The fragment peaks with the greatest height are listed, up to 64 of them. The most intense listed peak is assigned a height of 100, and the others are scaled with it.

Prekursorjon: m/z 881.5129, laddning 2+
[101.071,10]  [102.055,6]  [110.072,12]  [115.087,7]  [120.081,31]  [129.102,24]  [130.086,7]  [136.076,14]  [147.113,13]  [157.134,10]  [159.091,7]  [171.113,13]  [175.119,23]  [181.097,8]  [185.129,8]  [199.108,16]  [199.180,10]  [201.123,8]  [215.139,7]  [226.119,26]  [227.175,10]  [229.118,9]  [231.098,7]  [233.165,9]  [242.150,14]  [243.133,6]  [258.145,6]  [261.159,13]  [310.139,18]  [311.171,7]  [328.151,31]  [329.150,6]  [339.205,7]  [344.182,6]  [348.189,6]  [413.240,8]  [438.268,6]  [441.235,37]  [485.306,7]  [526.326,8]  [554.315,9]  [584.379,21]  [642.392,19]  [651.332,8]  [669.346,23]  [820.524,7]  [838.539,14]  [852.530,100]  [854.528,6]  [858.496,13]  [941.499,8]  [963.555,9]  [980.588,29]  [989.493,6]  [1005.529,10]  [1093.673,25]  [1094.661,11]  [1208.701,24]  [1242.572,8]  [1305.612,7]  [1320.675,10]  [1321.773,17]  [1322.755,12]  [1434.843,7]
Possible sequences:
  PTELLDLQPLPVSALR, 99%
Modified residues: none
Molecular formula: C80H136N20O24
Share of listed intensity explained: 65%
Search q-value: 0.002
Source protein: U5 small nuclear ribonucleoprotein 200 kDa helicase (SNRNP200, O75643)
Observed mass: 1761.011 Da
Specificity: one end was not made by the enzyme
Fragment annotation: 175.119 is y(1) +R | 642.392 is y(6) | 852.530 is y(8) +PL | 980.588 is y(9) +Q | 1093.673 is y(10) +L | 1208.701 is y(11) +D | 1321.773 is y(12) +L | 199.108 is b(2) +PT | 328.151 is b(3) +E | 441.235 is b(4) +L | 554.315 is b(5) +L | 669.346 is b(6) +D | 963.555 is y(9)-NH3 | 181.097 is b(2)-H2O | 310.139 is b(3)-H2O | 651.332 is b(6)-H2O | 171.113 is a(2) | 413.240 is a(4) | 526.326 is a(5) | 157.134 is internal AL-CO | 185.129 is internal AL | 199.180 is internal LL-CO | 201.123 is internal LD-CO | 215.139 is internal EL-CO | 226.119 is internal QP | 227.175 is internal LL | 229.118 is internal LD | 231.098 is internal TE | 242.150 is internal LQ | 243.133 is internal EL | 258.145 is internal VSA | 339.205 is internal LQP | 344.182 is internal TEL | 101.071 is imm Q | 102.055 is imm E

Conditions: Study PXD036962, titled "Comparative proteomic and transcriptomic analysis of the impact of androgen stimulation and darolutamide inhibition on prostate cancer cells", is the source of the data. Sample source (organism): Homo sapiens. Sample conditions: strain: VCaP; material: prostate cancer cell line. Enzyme used for proteolysis: trypsin. Setup: Q Exactive Plus, HCD.